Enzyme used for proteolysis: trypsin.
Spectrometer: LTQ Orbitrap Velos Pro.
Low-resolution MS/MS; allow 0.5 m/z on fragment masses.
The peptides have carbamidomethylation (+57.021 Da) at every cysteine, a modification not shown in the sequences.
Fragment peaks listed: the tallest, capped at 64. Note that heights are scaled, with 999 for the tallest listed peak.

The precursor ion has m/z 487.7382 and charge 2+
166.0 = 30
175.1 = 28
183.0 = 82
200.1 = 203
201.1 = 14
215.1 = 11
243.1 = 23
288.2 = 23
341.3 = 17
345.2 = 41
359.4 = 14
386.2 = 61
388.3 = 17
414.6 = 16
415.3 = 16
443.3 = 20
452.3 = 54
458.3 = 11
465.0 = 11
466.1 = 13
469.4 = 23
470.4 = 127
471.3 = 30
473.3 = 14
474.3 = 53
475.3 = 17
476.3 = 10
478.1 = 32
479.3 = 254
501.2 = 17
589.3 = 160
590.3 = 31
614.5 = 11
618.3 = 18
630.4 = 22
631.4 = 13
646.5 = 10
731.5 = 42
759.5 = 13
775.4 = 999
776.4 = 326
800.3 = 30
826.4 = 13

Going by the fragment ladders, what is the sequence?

Precursor at m/z 487.7382 and 2+, hence neutral mass 973.462 Da.

y series from the C-terminal end, starting value H2O + H+ (19.018):
y1 175.1: +156.1 = R
y2 288.2: +113.1 = L/I
y3 345.2: +57.0 = G
y4 474.3: +129.1 = E
y5 589.3: +115.0 = D
y6 775.4: +186.1 = W
From the final y ion to the full peptide (MH+): 199.1 = tentatively A + K/Q, order unknown

b ions: N-terminus first, starting mass one proton (1.007):
b2 200.1: +199.1 = tentatively A + K/Q, order unknown
b3 386.2: +186.1 = W
b5 630.4: +244.2 = tentatively D + E, or F + P, or L/I + M, or M(+15.99) + P, order unknown
b7 800.3: +169.9 = tentatively A + V, or G + L/I, order unknown
Subtract the last b ion from the whole peptide (MH+, less water): 156.2 = R

Combined: [199.1 Da]WDEGLR. These steps give only the mass of each gap. I and L are not distinguished.

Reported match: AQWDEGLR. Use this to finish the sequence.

AQ weighs 199.096, for the gap of 199.1.
Whole peptide: calculated 973.462 Da, measured 973.462.

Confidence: 99%
Peak annotations: y_6 775.4 | y_6 iso1 776.4 | b_2 200.1 | y_5 589.3 | b_2-17 183.0 | b_3 386.2 | y_7^2+ 452.3 | y_4 474.3 | y_3 345.2 | y_5 iso1 590.3 | b_7 800.3 | y_1 175.1 | y_2 288.2 | b_5 630.4 | y_7-18^2+ 443.3 | y_4 iso1 475.3